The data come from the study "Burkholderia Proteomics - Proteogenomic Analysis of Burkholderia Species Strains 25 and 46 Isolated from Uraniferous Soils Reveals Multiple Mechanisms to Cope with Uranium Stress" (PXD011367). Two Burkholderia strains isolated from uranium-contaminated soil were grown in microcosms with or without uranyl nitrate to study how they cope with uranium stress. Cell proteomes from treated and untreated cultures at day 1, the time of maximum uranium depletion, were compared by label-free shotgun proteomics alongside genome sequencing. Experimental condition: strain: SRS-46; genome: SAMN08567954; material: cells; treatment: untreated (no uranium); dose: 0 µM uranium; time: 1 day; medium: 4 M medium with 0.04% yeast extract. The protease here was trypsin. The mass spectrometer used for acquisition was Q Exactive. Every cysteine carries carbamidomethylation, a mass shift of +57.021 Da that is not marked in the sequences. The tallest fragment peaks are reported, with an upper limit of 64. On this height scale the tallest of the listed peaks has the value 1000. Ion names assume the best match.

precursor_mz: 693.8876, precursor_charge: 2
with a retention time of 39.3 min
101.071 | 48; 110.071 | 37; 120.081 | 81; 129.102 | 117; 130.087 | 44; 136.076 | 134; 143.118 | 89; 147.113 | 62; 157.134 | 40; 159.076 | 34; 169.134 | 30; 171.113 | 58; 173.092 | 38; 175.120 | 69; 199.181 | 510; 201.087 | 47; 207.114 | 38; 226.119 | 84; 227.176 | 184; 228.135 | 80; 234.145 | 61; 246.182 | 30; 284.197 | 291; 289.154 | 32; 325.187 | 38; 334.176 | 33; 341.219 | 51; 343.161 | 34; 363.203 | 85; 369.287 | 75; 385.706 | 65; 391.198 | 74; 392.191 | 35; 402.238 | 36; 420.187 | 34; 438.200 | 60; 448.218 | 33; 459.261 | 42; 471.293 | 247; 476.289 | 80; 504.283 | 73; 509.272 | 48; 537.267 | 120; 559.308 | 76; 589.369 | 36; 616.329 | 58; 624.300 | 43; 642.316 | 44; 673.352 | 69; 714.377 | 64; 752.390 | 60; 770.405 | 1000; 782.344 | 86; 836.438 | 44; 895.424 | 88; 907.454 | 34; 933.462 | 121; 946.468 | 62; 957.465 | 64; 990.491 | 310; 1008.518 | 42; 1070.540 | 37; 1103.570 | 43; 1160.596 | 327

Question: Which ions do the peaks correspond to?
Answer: y1-H2O at 129.102, y1-NH3 at 130.087, immonium Y at 136.076, IG-CO internal at 143.118, y1 at 147.113, IG internal at 171.113, a2 at 199.181, b2 at 227.176, GLG internal at 228.135, y2 at 234.145, b3 at 284.197, LGY internal at 334.176, IGLG internal at 341.219, y8^2 at 385.706, GLGY internal at 391.198, PGGPE internal at 438.200, PGGPEV internal at 537.267, y5 at 559.308, y6 at 616.329, y7 at 673.352, y8-H2O at 752.390, y8 at 770.405, y9 at 933.462, y10 at 990.491, y11 at 1103.570, y12 at 1160.596

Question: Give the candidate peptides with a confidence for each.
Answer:
  LIGLGYPGGPEVSK	near certain, 99%